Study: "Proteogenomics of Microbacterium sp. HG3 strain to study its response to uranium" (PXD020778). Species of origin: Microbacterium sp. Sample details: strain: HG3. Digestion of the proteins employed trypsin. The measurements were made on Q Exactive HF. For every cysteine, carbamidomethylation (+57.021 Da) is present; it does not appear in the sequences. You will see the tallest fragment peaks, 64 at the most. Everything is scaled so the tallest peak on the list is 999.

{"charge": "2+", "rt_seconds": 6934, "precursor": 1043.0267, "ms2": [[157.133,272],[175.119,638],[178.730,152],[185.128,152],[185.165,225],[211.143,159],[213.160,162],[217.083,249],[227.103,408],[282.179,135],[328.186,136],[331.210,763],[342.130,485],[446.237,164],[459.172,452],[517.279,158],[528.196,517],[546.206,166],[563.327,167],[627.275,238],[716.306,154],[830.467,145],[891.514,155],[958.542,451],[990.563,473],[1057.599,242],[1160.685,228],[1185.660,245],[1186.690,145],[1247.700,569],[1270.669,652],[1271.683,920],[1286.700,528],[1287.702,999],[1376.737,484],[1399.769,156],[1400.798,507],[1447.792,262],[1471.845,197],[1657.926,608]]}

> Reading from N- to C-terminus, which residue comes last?
Arginine, symbol R.

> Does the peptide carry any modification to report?
No modifications to list.

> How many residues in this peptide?
Length: 20 residues.

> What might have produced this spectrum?
DASPEDALTQVQTLVADGVR, firm

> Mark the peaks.
y1 at 175.119; y3 at 331.210; y4 at 446.237; y5 at 517.279; y8 at 830.467; y9 at 958.542; y10 at 1057.599; y11 at 1185.660; y12 at 1286.700; y13 at 1399.769; int. PED at 342.130
Probably co-isolated: VIDTPLAESGIVGTAVGLAFR (2+, m/z 1043.58): b2 at 213.160; b3 at 328.186; y5 at 563.327; y12 at 1160.685; y15 at 1447.792; y17 at 1657.926